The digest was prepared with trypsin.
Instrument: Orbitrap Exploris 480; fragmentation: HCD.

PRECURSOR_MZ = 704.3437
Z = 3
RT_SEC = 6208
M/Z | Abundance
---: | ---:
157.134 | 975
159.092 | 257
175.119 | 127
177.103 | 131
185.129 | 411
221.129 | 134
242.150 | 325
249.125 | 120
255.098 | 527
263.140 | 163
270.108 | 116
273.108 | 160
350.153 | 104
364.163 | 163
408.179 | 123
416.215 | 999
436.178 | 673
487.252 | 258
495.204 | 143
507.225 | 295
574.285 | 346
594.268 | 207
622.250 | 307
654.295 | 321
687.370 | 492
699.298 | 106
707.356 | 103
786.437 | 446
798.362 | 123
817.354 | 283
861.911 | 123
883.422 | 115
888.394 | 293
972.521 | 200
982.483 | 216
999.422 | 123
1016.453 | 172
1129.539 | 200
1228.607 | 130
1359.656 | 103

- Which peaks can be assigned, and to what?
  507.225  y4
654.295  y5 +F
817.354  y6 +Y
888.394  y7 +A
1016.453  y8 +Q
1129.539  y9 +I
1228.607  y10 +V
1359.656  y11 +M
861.911  y14^2+ +PEH
185.129  b2 +AL
242.150  b3 +G
883.422  b8
982.483  b9 +V
999.422  y8-NH3
157.134  a2
364.163  internal PEH
495.204  internal PEHM
594.268  internal PEHMV
707.356  internal PEHMVI

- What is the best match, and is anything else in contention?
  ALGFPEHMVIQAYFAC(cam)EK (99%)

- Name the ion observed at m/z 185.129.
  m/z 185.129 is b2: the first 2 residues (AL), charge 1+.

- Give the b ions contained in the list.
  b2, b3, b8 and b9.

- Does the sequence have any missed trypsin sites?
  Count: 0.

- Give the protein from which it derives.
  UV excision repair protein RAD23 (100328606, D2CZY1), residues 291 to 308.